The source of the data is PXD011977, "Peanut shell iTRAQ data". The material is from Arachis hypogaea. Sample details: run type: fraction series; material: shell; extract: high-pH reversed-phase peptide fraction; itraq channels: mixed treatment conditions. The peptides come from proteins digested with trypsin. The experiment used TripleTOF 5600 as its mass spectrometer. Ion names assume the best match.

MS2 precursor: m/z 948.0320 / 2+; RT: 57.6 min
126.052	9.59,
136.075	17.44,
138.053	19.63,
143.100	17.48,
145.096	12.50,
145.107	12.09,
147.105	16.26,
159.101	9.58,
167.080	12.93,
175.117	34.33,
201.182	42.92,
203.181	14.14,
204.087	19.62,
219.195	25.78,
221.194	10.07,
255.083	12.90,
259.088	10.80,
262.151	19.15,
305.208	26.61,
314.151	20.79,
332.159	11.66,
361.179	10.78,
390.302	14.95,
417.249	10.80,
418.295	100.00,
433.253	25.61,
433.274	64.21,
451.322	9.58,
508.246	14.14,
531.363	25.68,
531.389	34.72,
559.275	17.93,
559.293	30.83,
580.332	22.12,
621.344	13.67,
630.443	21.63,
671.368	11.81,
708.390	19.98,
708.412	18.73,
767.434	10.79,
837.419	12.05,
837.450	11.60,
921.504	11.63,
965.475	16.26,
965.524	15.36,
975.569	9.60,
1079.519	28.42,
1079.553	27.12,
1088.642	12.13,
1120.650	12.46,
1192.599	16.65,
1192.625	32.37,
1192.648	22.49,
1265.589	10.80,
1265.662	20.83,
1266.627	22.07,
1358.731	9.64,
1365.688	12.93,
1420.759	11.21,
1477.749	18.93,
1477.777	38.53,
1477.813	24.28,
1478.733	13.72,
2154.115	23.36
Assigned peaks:
* 175.117 = y1 +R
* 361.179 = y3 +GE
* 508.246 = y4 +F
* 621.344 = y5 +L
* 1265.589 = y10
* 1477.777 = y12 +LV
* 418.295 = b1 +(itraq8)-L
* 531.389 = b2 +L
* 630.443 = b3 +V
* 975.569 = b6 +SEE
* 1088.642 = b7 +L
* 390.302 = a1
Sequences that fit:
#1 (itraq8)-LLVSEELWLFGER	confident, 99%
Explained intensity: 24% | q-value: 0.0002 | Observed mass: 1894.049 Da | Order taken from the database: S4-E6, G11-E12